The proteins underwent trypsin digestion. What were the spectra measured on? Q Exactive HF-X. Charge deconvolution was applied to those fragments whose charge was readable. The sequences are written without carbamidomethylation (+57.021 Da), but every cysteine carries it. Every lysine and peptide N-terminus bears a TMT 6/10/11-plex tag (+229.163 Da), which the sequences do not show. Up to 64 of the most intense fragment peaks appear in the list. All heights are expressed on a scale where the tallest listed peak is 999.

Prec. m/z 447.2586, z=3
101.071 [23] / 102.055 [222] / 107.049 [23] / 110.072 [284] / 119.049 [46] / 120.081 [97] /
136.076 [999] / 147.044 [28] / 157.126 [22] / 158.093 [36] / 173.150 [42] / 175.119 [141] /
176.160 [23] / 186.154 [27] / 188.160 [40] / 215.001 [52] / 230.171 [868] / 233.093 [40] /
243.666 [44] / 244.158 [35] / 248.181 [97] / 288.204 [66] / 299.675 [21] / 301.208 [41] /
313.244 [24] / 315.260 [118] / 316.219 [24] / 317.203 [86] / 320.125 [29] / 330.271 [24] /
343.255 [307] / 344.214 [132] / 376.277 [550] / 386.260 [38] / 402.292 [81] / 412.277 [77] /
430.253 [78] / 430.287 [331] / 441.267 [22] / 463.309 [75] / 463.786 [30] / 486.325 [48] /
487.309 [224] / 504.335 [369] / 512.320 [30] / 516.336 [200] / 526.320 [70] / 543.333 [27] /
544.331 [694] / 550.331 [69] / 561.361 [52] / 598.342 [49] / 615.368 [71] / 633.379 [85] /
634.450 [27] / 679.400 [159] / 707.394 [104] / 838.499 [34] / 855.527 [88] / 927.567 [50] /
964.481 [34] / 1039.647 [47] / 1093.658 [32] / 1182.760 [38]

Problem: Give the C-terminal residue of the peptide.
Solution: Lysine [K].

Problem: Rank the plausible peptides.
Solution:
- LSNYEQK: 0.99

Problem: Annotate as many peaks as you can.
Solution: 101.071 Imm-Q; 102.055 Imm-E; 136.076 Imm-Y; 230.171 whole tag; 244.158 y2-NH3²⁺; 315.260 a1; 343.255 b1; 376.277 y1; 402.292 a2; 412.277 b2-H2O; 430.287 b2; 486.325 y2-H2O; 487.309 y2-NH3; 504.335 y2; 516.336 a3; 526.320 b3-H2O; 544.331 b3; 615.368 y3-H2O; 633.379 y3; 679.400 a4; 707.394 b4

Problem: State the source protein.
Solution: Transport and Golgi organization protein 1 homolog (MIA3, Q5JRA6), residues 1234 to 1240.

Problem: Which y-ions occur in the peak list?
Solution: y1, y2 and y3.